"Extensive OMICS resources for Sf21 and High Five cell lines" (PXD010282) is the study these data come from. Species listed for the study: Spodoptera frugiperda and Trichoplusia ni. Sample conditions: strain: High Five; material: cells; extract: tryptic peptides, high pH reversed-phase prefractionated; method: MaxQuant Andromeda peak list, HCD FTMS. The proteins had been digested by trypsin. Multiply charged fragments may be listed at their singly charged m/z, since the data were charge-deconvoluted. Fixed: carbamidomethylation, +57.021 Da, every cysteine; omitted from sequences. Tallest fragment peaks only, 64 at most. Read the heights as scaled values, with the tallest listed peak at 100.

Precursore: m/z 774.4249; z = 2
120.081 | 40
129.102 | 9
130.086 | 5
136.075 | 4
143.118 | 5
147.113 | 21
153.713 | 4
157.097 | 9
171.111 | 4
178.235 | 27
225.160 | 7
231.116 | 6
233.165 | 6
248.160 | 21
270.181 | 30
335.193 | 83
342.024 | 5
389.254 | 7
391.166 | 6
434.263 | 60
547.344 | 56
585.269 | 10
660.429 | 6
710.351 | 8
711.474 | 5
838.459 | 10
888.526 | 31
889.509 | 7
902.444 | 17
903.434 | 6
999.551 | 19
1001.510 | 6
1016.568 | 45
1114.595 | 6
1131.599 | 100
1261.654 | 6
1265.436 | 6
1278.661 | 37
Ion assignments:
147.113 y1 +K
248.160 y2 +T
335.193 y3 +S
434.263 y4 +V
547.344 y5 +I
660.429 y6 +I
888.526 y8 +NN
1016.568 y9 +Q
1131.599 y10 +D
1278.661 y11 +F
157.097 b2 +VG
270.181 b3 +L
1001.510 b9
1114.595 b10 +I
130.086 y1-NH3
999.551 y9-NH3
1261.654 y11-NH3
129.102 a2
143.118 internal-GL-CO
171.111 internal-GL
120.081 imm(F)
What it could be: {"VGLFDQNNIIVSTK": "99%"}
Chemical formula: C69H114N18O22; Cleavages seen: 11 of 13; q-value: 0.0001; Protein: protein xylosyltransferase (LOC113495808, A0A7E5VQZ4); Protein positions: 754-767; Species: Trichoplusia ni; Order not fixed by the main ion series: V1-G2